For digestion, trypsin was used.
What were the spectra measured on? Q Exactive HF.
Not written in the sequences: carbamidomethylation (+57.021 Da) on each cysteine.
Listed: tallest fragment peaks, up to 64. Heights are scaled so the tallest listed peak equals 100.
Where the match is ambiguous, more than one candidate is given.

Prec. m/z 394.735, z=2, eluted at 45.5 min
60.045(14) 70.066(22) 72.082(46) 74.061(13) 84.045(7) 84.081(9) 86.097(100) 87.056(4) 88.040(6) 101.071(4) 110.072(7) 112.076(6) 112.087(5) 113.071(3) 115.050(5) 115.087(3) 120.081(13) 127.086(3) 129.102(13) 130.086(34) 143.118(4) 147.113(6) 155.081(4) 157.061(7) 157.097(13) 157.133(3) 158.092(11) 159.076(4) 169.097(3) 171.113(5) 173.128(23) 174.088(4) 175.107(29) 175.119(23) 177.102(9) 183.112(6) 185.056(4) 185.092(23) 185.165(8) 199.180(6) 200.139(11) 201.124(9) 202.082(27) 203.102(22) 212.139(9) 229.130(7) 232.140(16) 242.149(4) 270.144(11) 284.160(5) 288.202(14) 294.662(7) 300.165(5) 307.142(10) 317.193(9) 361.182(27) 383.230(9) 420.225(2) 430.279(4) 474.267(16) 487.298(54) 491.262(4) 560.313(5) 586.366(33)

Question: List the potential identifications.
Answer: TTVGLAAR (high)

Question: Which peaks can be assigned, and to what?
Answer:
- 175.119: y1 +R
- 317.193: y3 +AA
- 430.279: y4 +L
- 487.298: y5 +G
- 586.366: y6 +V
- 203.102: b2 +TT
- 158.092: y1-NH3
- 229.130: y2-NH3
- 300.165: y3-NH3
- 185.092: b2-H2O
- 284.160: b3-H2O
- 74.061: a1
- 175.107: a2
- 129.102: internal-VG-CO
- 143.118: internal-GL-CO
- 157.097: internal-VG
- 171.113: internal-GL
- 173.128: internal-TV-CO
- 183.112: internal-TV-H2O
- 201.124: internal-TV
- 242.149: internal-GLA
- 72.082: V immonium
- 86.097: L/I immonium
- 112.087: R-NH3 immonium

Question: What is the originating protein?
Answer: Enoyl reductase (ER) domain-containing protein (LOC100777558, A0A0R4J4D2), residues 9 to 16 (other genes whose proteins hold it: 3).

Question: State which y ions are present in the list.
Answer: y1, y3, y4, y5 and y6.

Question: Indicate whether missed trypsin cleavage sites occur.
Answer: No, none.

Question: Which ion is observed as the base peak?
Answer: It is L/I immonium at m/z 86.097: the immonium ion of leucine or isoleucine.